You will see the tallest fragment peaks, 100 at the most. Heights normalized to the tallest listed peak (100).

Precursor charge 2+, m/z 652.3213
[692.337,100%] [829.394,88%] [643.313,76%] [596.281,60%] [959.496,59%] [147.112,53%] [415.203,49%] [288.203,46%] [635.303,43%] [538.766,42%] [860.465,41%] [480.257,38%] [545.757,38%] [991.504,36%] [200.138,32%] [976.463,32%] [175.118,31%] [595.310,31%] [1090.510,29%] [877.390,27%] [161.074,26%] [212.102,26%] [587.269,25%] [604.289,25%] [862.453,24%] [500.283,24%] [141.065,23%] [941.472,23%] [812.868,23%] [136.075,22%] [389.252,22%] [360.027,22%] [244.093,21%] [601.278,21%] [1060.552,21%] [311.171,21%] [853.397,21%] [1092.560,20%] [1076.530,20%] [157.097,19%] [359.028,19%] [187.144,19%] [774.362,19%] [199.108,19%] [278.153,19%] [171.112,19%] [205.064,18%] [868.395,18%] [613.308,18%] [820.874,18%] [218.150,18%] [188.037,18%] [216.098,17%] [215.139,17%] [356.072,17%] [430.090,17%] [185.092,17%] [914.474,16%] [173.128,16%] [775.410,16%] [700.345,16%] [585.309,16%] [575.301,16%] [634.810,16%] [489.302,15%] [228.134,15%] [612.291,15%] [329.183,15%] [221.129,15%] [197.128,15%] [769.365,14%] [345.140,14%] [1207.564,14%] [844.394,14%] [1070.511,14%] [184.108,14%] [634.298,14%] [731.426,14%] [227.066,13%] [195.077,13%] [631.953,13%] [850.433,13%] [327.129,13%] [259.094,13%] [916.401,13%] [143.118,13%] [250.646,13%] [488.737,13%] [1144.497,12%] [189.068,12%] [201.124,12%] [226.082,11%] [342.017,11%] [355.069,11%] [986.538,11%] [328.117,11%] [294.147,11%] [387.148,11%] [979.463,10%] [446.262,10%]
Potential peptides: {"QDTPSSLEDALK": "highly likely"}
Calculated mass: 1302.6303 Da
Error: -1.7 ppm
Explained intensity: 18%
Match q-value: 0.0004
Annotated peaks: precursor-H2O^2 = 643.313, y9 = 959.496, y1 = 147.112, y9^2 = 480.257, y8 = 862.453, b2 = 244.093, y10 = 1060.552, a2 = 216.098, y7 = 775.410, y5 = 575.301, b3 = 345.140, b2-NH3 = 227.066, b3-H2O = 327.129, b2-H2O = 226.082, b3-NH3 = 328.117, y4 = 446.262

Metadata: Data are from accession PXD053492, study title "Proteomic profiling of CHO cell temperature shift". The material is from Cricetulus griseus. Cleaved with trypsin. Run on Orbitrap Eclipse, fragmented with HCD.